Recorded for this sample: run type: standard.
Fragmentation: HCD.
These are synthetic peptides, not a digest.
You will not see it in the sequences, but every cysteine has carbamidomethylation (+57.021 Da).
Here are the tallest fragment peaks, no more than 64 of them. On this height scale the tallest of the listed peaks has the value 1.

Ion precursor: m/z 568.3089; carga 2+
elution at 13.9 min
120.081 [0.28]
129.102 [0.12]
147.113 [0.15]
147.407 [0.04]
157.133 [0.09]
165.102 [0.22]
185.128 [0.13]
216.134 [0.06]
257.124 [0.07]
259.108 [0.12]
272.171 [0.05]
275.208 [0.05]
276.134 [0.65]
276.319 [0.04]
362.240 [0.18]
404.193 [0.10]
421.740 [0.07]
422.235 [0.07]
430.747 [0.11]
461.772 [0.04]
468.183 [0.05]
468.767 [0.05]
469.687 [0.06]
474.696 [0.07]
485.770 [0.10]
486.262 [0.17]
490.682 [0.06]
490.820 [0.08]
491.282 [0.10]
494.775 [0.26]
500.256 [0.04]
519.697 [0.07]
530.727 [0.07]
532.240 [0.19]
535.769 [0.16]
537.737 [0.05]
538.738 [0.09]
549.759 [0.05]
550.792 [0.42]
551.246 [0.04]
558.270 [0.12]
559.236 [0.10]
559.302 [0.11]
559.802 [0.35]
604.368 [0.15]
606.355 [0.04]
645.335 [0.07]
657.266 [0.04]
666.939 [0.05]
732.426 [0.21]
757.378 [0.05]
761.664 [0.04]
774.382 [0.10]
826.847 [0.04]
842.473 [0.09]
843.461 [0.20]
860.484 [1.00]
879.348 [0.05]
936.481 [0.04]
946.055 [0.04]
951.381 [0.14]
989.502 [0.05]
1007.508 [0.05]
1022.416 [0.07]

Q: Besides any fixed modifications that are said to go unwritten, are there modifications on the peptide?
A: No, none.

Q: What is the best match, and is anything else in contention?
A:
  FQQQLESKK (99%)

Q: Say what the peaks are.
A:
  120.081 imm(F)
  129.102 y1-H2O
  147.113 y1
  216.134 internal SK
  257.124 internal QQ
  259.108 b2-NH3
  275.208 y2
  276.134 b2
  362.240 y3
  404.193 b3
  421.740 y7-H2O²⁺
  422.235 y7-NH3²⁺
  430.747 y7²⁺
  485.770 y8-H2O²⁺
  486.262 y8-NH3²⁺
  491.282 y4
  494.775 y8²⁺
  559.302 p-H2O²⁺
  604.368 y5
  645.335 b5
  732.426 y6
  774.382 b6
  842.473 y7-H2O
  843.461 y7-NH3
  860.484 y7
  989.502 b8